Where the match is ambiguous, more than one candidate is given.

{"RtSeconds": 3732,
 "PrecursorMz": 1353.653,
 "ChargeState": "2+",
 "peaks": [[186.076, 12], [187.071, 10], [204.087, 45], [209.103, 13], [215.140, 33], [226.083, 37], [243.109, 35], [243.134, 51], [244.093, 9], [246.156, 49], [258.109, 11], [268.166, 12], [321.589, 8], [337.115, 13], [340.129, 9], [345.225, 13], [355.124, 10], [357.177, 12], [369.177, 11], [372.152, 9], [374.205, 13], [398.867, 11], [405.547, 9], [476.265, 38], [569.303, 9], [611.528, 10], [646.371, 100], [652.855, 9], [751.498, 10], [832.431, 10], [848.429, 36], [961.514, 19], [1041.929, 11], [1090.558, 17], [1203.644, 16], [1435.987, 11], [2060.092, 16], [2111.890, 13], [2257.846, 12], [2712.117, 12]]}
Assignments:
187.071  int(EG)
215.140  a2
226.083  int(EN-H2O)
243.109  int(NQ)
243.134  b2
244.093  int(EN)
246.156  y2
258.109  int(QE)
345.225  y3
357.177  b3
372.152  int(ENQ)
476.265  y4
646.371  y6
848.429  y8
961.514  y9
1090.558  y10
1203.644  y11
Candidates:
- IENQEGVDNFDEILELSDGIMVAR, 0.90
Monoisotopic mass: 2705.2854 Da | Cleavages seen: 10 of 23 | From protein: Pyruvate kinase (pykF, A0A289G957) | Organism: Vibrio anguillarum | Observed mass: 2705.291 Da

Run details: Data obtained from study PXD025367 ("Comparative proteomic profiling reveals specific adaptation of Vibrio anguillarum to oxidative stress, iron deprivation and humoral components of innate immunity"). This sample is of Vibrio anguillarum origin. Digestion was done with trypsin. MS instrument: Q Exactive | fragmentation: HCD.